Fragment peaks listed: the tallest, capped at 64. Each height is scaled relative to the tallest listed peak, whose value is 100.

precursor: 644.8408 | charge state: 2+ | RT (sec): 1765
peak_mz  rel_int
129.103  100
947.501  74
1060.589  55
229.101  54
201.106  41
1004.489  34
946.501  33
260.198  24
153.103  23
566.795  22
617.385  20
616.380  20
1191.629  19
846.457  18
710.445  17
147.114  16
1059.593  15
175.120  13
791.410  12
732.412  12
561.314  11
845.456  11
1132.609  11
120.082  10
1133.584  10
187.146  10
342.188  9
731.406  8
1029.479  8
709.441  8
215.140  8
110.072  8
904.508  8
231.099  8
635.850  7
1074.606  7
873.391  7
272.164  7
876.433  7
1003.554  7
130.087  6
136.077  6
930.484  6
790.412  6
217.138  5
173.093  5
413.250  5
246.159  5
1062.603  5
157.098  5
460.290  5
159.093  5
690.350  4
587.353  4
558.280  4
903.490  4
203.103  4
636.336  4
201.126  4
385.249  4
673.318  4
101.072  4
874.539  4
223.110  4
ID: GVKGAWEWDLK
ID confidence: 0.99
Other candidates: -
Precursor mass error: +4.6 ppm; Intensity explained: 29%; Cleavages seen: 7 of 10; From protein: Phosphomethylpyrimidine synthase (SAMN02745219_03345, A0A1M6M783); Protein positions: 361-371; Stretches of unproven order: G1-V2, G4-A5, W8-D9
Assigned peaks: [(129.103, "a2"), (130.087, "y1-17"), (147.114, "y1"), (157.098, "b2"), (159.093, "imm. W"), (260.198, "y2"), (413.250, "b5"), (558.280, "y9-17^2"), (561.314, "y4"), (566.795, "y9^2"), (636.336, "precursor-17^2"), (673.318, "y5-17"), (690.350, "y5"), (876.433, "y6"), (1004.489, "y8"), (1029.479, "b9")]

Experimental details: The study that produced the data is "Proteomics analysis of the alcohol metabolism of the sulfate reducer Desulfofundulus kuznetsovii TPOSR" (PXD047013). The specimen is from Desulfofundulus sp. TPOSR. The digestion used trypsin. Acquisition: HCD on Orbitrap Exploris 480.